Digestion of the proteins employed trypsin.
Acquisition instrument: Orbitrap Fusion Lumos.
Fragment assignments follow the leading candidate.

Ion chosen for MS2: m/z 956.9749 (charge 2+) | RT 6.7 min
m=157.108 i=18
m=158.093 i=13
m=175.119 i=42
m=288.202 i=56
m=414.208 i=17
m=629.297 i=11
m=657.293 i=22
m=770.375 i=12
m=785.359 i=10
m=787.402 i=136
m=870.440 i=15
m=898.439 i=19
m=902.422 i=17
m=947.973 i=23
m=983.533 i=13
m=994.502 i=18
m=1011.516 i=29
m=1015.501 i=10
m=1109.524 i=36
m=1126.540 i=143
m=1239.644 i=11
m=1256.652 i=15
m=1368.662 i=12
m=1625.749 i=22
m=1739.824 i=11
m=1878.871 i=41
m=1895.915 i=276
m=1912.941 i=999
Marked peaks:
157.11	y(1)-H2O
158.09	y(1)-NH3
175.12	y(1)
288.20	y(2)
414.21	b(3)
629.30	a(5)
657.29	b(5)
770.38	y(6)-NH3
785.36	b(6)
787.40	y(6)
870.44	a(7)
898.44	b(7)
902.42	y(7)
947.97	precursor-H2O(2+)
994.50	b(8)-NH3
1011.52	b(8)
1015.50	y(8)
1109.52	b(9)-NH3
1126.54	b(9)
1239.64	y(10)-NH3
1256.65	y(10)
1368.66	b(11)
1625.75	b(13)
1739.82	y(14)-NH3
1912.94	precursor
Ranking:
- RQENEQLLDQNQEIR	0.99
Monoisotopic mass: 1911.9399 Da
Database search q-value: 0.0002
Neutral mass: 1911.935 Da
Order not fixed by the main ion series: R1-E3, N4-E5, Q10-N11, Q12-E13